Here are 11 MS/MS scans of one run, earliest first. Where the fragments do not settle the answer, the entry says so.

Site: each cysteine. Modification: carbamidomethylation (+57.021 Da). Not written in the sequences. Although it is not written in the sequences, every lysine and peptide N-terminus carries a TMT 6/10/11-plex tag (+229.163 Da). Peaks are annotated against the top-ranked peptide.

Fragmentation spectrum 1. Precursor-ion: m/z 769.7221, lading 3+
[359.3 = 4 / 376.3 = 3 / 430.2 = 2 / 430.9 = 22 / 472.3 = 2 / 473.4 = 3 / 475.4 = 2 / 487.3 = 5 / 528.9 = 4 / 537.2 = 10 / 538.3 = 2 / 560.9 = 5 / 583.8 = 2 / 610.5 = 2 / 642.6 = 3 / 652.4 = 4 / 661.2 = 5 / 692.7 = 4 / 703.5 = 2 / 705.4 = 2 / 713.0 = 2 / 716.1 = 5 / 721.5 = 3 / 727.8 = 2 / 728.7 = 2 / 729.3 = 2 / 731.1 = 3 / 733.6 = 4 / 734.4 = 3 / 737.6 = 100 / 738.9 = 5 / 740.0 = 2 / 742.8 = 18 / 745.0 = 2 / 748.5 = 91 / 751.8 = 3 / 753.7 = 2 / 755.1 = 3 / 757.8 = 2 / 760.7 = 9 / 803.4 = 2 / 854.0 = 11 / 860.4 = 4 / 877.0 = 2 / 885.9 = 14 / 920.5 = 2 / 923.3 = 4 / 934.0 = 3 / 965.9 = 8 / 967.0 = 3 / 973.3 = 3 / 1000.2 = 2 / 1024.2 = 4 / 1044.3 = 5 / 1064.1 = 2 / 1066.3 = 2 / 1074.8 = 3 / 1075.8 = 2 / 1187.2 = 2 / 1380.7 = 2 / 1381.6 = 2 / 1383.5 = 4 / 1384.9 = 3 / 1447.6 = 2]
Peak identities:
b4++: 430.9
b5++: 487.3
y3: 537.2
y3 isotope: 538.3
b6++: 560.9
b8++: 692.7
b9++: 721.5
b4: 860.4
b12++: 885.9
y7: 923.3
b13++: 965.9
b5: 973.3
y11: 1447.6
Sequence: KGTDIM[Oxidation]YTGTLDCW[Oxidation]R
Confidence in the match: moderate, 75%
Alternatives: -

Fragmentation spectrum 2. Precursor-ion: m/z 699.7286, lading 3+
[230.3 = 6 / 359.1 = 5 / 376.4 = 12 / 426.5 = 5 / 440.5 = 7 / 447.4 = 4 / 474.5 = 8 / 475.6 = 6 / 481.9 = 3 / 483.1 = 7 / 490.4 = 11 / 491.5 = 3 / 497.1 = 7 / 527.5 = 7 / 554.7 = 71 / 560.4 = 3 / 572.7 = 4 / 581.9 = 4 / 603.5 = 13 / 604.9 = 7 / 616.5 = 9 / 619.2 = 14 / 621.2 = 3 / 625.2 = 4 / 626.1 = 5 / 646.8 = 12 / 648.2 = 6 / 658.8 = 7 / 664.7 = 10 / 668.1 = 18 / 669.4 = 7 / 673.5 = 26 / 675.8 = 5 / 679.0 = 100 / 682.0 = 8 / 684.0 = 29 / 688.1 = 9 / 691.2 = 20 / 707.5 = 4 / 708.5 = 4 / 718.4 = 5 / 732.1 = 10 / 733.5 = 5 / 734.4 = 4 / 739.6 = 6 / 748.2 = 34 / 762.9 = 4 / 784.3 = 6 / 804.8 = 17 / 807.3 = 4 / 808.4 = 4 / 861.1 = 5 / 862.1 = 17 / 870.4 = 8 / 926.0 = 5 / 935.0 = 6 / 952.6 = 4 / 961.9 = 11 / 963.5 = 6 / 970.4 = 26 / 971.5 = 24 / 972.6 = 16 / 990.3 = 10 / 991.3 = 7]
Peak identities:
y1: 376.4
y2: 490.4
y2 isotope: 491.5
b5++: 554.7
y3: 603.5
b6++: 619.2
y9++: 691.2
b8++: 748.2
b9++: 804.8
Sequence: EKYIDQ[Deamidated]EELNK
Confidence in the match: high, 85%
Alternatives: -
Molecular formula: C85[13C]12H156N17[15N]3O30 | Precursor mass error: +1.4 ppm

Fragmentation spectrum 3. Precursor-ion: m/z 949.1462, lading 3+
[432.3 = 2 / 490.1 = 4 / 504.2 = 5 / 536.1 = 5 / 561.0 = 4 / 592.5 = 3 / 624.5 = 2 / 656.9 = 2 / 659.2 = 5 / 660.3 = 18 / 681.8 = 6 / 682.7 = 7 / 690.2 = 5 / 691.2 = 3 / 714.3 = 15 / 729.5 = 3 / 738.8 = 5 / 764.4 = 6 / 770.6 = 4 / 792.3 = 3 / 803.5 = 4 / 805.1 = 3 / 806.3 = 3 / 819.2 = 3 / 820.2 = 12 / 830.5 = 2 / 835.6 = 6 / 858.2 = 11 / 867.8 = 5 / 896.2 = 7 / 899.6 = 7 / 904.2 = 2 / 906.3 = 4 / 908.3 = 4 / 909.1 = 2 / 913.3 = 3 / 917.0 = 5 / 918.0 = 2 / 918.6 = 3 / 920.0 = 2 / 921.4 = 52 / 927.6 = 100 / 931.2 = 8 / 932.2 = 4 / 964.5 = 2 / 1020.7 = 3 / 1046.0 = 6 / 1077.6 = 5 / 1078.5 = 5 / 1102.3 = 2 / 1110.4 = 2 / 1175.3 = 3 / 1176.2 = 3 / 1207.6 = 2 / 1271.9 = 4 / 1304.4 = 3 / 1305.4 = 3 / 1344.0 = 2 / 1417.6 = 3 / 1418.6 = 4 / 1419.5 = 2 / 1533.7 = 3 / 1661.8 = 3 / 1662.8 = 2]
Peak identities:
y4: 432.3
y6: 690.2
b8++: 714.3
b10++: 835.6
y8: 918.6
b13++: 1020.7
b17++: 1271.9
y12: 1417.6
y14: 1661.8
y14 isotope: 1662.8
Sequence: KM[Oxidation]QAHIQ[Deamidated]DLEEQLDEEEGAR isolated at M+1
Confidence in the match: moderate, 65%
Alternatives: KM[Oxidation]Q[Deamidated]AHIQDLEEQLDEEEGAR isolated at M+1 [very low, 15%]

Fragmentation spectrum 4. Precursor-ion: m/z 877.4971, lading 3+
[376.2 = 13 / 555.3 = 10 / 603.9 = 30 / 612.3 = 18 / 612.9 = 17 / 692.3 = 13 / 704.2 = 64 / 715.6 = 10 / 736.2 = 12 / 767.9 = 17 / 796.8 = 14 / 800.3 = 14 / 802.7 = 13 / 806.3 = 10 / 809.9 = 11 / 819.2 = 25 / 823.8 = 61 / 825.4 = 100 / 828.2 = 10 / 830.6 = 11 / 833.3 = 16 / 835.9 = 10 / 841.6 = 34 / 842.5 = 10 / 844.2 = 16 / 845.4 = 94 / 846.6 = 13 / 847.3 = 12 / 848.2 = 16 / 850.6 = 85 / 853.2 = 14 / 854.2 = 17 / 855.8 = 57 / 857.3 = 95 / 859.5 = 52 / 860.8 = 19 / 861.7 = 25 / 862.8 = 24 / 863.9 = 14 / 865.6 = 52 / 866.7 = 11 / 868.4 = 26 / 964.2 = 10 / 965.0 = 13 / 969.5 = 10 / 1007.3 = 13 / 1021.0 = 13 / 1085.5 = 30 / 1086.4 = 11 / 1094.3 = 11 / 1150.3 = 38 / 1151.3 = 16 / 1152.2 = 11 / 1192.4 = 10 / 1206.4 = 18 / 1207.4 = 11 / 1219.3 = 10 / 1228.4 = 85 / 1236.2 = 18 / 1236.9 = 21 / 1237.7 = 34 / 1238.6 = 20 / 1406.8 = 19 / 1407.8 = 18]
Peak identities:
b3: 555.3
y9++: 612.3
b8++: 704.2
b9++ or y16+++: 767.9
y6: 865.6
y6 isotope: 866.7
b12++: 965.0
y13++: 969.5
b13++: 1021.0
b14++: 1085.5
b15++: 1150.3
b16-H2O++: 1219.3
b16++: 1228.4
b8: 1406.8
b8 isotope: 1407.8
Sequence: VILHLKEDQTEYLEERR isolated at M+1
Confidence in the match: very high, 99%
Alternatives: -
Molecular formula: C111[13C]8H195N29[15N]2O35

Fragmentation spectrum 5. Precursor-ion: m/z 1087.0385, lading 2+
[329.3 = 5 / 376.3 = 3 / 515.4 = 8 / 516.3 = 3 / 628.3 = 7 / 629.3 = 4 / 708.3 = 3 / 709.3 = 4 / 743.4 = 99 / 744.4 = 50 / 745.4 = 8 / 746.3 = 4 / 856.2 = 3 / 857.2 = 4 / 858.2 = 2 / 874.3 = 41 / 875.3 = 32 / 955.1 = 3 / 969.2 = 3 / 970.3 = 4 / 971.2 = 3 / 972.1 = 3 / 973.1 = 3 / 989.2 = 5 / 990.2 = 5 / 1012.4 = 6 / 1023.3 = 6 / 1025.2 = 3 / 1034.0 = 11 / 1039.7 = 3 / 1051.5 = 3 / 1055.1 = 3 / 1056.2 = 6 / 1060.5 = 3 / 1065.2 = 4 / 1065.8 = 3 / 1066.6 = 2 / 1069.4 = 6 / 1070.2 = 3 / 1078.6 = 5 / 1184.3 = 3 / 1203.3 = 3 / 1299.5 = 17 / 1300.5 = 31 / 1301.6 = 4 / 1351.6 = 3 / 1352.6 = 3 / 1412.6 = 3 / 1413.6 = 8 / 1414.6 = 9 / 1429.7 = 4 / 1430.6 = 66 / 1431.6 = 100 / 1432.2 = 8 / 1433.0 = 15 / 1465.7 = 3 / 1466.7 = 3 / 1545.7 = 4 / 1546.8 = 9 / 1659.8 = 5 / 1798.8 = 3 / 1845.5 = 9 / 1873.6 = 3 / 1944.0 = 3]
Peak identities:
b1: 329.3
y3: 376.3
b2: 515.4
b2 isotope: 516.3
b3: 628.3
b3 isotope: 629.3
b4: 743.4
b4 isotope: 744.4
y8-NH3: 857.2
y8-NH3 isotope: 858.2
y8: 874.3
b9: 1299.5
y13-H2O: 1412.6
y13-NH3: 1413.6
y13-NH3 isotope: 1414.6
y13: 1430.6
y14: 1545.7
Sequence: VWLDPNETN[Deamidated]EIANANSR
Confidence in the match: high, 95%
Alternatives: -
Molecular formula: C90[13C]4H146N25[15N]O33 | Precursor mass error: -1.2 ppm

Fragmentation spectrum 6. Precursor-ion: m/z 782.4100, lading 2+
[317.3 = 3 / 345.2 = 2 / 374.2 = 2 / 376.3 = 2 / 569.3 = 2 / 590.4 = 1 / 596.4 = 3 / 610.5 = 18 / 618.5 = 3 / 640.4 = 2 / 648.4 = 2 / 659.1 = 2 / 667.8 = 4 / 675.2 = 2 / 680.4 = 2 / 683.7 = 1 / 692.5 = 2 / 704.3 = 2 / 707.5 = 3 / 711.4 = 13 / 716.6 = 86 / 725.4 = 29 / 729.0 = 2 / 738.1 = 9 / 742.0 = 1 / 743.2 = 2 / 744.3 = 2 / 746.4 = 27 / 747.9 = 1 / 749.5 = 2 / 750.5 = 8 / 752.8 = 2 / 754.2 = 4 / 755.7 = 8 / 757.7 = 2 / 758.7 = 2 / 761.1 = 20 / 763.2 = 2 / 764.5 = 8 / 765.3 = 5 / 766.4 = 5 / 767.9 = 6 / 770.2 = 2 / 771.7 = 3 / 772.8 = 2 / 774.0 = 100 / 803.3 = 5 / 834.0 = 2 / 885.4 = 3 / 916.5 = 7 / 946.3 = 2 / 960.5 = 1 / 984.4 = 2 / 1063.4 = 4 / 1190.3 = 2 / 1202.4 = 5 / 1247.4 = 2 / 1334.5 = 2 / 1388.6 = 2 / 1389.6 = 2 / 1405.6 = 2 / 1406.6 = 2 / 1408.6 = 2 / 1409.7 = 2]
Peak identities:
b1: 317.3
b9++: 610.5
b4: 618.5
b5: 675.2
b11++: 716.6
y6-H2O: 743.2
y6: 761.1
b6: 803.3
b7: 916.5
b8: 1063.4
y11: 1247.4
Sequence: SGPFGQIFRPDN
Confidence in the match: low, 55%
Alternatives: SGPFGQLFRPDN [low, 45%]

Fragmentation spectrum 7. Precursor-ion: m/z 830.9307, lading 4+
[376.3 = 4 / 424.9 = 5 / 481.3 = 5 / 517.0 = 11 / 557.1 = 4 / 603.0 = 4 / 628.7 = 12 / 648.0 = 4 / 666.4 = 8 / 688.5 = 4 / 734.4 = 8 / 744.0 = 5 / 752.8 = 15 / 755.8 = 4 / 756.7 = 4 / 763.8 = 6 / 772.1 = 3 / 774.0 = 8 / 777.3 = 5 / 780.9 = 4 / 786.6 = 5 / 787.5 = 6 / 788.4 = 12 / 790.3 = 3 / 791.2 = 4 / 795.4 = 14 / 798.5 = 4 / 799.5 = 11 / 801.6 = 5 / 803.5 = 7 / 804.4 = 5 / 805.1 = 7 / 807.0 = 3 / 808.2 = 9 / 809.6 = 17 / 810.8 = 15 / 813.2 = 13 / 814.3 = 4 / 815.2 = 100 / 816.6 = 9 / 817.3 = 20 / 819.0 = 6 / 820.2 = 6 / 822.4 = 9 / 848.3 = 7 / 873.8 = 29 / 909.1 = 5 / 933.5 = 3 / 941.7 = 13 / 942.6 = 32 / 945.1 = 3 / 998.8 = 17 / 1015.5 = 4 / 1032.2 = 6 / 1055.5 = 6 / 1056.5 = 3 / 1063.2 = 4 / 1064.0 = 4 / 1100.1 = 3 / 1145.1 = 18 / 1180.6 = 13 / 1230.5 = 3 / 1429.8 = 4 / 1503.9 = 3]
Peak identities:
y13+++: 628.7
y9++: 688.5
y10++: 752.8
y11++: 817.3
b6: 848.3
y12++: 873.8
b14++: 909.1
y14++: 998.8
b8-NH3: 1015.5
y15++: 1063.2
y17++: 1180.6
y10: 1503.9
Sequence: SGM[Oxidation]AQQIAYEIHLEQQSEEELQKR isolated at M+1
Confidence in the match: high, 95%
Alternatives: -
Molecular formula: C136[13C]8H233N37[15N]2O48S

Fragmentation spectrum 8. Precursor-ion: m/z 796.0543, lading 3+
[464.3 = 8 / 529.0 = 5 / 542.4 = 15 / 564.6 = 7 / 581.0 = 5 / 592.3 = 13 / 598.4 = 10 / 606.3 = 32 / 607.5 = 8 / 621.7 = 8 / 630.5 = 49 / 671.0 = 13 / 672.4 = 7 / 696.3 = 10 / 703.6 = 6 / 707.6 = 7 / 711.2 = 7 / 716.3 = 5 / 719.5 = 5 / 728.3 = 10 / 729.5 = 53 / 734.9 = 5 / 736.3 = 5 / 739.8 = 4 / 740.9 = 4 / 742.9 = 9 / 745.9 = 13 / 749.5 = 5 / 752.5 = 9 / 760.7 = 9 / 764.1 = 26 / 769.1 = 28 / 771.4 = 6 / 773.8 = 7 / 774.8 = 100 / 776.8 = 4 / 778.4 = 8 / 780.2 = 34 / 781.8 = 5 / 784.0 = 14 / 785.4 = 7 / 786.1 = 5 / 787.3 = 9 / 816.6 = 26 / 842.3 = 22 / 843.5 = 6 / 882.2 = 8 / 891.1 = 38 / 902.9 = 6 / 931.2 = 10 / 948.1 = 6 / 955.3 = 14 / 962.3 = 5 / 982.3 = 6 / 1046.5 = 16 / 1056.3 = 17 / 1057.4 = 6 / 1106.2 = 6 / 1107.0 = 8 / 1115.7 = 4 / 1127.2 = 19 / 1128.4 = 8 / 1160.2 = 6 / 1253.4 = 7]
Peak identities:
y4: 464.3
y9++: 529.0
y5: 592.3
b3: 606.3
b3 isotope: 607.5
b9++: 630.5
y12++: 671.0
y6-H2O: 711.2
b11++: 716.3
y13++: 728.3
y6: 729.5
b12-H2O++: 764.1
y14++: 786.1
b5: 816.6
y7: 842.3
y16++: 891.1
b6: 931.2
y8: 955.3
b7: 1046.5
y9: 1056.3
y9 isotope: 1057.4
Sequence: NM[Oxidation]DPLN[Deamidated]DNVATLLHQSSDR
Confidence in the match: high, 95%
Alternatives: -
Molecular formula: C95[13C]4H161N28[15N]O37S | Precursor mass error: -1.0 ppm

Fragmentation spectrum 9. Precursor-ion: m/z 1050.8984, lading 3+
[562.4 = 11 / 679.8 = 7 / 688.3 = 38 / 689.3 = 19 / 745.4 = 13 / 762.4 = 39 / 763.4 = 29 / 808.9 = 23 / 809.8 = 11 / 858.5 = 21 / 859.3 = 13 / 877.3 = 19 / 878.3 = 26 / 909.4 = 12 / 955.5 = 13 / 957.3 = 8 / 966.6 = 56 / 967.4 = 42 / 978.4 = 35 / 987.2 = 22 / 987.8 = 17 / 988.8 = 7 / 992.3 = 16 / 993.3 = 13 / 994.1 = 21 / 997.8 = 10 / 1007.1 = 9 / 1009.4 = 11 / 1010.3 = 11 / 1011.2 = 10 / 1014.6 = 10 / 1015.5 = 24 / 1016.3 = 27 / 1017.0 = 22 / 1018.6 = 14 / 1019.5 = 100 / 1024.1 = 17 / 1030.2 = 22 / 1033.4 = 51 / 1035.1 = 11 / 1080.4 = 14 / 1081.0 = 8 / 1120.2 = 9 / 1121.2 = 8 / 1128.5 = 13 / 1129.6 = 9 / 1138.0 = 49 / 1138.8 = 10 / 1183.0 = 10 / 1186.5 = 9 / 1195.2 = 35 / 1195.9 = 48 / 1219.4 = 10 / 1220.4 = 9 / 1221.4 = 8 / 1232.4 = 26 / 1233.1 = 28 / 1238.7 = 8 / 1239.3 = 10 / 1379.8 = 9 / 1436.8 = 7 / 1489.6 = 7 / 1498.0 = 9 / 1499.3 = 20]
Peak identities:
y3: 562.4
b8++: 679.8
b4: 688.3
b4 isotope: 689.3
y5-NH3 or b9++: 745.4
y5: 762.4
b10++: 808.9
b11++: 858.5
y6: 877.3
b12++: 909.4
b13-H2O++: 957.3
b13++: 966.6
b14-H2O++: 1007.1
b14++: 1016.3
b15++: 1080.4
b16++: 1138.0
b17++: 1195.2
y9: 1219.4
y9 isotope: 1220.4
y18++: 1232.4
b18++: 1238.7
Sequence: TEIDKPSQMQVTDVQDN[Deamidated]SISVK
Confidence in the match: very high, 98%
Alternatives: -
Molecular formula: C126[13C]12H231N30[15N]3O47S | Precursor mass error: -0.0 ppm

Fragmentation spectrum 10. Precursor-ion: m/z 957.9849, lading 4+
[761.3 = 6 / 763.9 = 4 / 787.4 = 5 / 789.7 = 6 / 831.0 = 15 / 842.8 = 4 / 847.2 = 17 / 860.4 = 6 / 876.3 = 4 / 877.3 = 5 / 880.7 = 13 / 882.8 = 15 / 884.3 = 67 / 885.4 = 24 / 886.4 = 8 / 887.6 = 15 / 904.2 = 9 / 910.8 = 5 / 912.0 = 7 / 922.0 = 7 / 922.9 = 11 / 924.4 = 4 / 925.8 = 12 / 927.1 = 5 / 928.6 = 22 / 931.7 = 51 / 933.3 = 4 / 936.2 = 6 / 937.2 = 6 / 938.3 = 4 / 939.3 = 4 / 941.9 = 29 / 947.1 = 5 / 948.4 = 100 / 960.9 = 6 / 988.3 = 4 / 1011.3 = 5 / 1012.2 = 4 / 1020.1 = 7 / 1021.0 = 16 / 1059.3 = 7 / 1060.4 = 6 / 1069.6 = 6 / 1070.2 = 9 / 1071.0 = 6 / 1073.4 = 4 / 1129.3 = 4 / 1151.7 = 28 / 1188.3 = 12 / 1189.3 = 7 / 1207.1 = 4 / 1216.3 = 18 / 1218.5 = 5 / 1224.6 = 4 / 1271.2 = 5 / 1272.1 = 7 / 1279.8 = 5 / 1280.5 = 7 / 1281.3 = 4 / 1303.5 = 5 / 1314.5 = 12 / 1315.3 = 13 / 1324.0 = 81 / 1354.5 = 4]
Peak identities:
y6: 761.3
y12++: 831.0
y7: 860.4
y20+++: 882.8
y13++: 887.6
y21+++: 928.6
b6: 948.4
y15++: 1021.0
y16++: 1070.2
y17++: 1151.7
y18++: 1216.3
y20++: 1324.0
Sequence: IM[Oxidation]QNTDPHSQEYVEHLKDEAQVCAIIER isolated at M+1
Confidence in the match: very high, 98%
Alternatives: -
Molecular formula: C158[13C]8H265N43[15N]2O54S2

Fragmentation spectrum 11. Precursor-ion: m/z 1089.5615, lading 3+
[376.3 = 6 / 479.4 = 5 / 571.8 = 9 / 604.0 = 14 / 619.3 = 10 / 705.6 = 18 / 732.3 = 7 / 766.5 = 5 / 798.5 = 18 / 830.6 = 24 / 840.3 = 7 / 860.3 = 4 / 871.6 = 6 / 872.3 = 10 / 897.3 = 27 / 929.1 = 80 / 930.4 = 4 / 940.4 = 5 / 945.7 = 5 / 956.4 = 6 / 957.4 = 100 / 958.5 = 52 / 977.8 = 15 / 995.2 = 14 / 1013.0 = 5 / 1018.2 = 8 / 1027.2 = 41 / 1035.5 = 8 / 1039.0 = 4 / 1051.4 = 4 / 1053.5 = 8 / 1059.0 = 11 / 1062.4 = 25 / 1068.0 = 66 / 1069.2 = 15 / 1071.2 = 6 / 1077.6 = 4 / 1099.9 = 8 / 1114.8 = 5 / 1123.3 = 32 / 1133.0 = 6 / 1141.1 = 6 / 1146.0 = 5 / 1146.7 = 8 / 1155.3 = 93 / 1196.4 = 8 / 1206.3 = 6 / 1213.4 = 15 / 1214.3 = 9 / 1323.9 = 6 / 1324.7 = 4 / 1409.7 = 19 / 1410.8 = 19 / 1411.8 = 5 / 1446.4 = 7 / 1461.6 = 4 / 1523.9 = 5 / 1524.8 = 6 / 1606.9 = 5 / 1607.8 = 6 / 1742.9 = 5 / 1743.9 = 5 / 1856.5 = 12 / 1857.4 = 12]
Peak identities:
y1: 376.3
y6++: 479.4
b6++: 604.0
y3: 619.3
y10++: 705.6
y4: 732.3
b9++: 798.5
y5: 860.3
b10++: 872.3
b11++: 929.1
y6-NH3: 940.4
y6: 957.4
y6 isotope: 958.5
b12++: 977.8
b13-H2O++ or b13-NH3++: 1018.2
b13++: 1027.2
b15-H2O++: 1146.0
b15-NH3++: 1146.7
b15++: 1155.3
y8-NH3: 1196.4
b6: 1206.3
y8: 1213.4
y8 isotope: 1214.3
b18++: 1323.9
y10: 1409.7
y10 isotope: 1410.8
y11: 1523.9
y11 isotope: 1524.8
b11: 1856.5
b11 isotope: 1857.4
Sequence: DM[Oxidation]EKLDEMEFNPVQQPQLNEK isolated at M+1
Confidence in the match: moderate, 80%
Alternatives: DMEKLDEM[Oxidation]EFNPVQQPQLNEK isolated at M+1 [very low, 15%]

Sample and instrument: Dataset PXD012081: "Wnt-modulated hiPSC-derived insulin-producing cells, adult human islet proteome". Sample origin: Homo sapiens. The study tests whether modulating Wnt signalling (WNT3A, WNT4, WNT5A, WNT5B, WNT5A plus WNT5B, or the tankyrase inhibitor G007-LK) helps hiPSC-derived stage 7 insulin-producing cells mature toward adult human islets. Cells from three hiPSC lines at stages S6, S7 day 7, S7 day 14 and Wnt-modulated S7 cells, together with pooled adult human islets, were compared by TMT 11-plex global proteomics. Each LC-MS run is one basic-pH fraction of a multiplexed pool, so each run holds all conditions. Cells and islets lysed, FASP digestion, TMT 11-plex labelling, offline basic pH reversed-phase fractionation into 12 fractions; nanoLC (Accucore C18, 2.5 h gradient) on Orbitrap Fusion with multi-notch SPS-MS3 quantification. The sample: run type: fraction series; material: hiPSC-derived pancreatic endocrine cells and adult pancreatic islets (mixed in TMT pool); extract: basic pH reversed-phase peptide fraction. Proteins were subjected to digestion with trypsin. Spectra from Orbitrap Fusion, fragmentation method CID. MS2 resolution: low (0.5 m/z tolerance).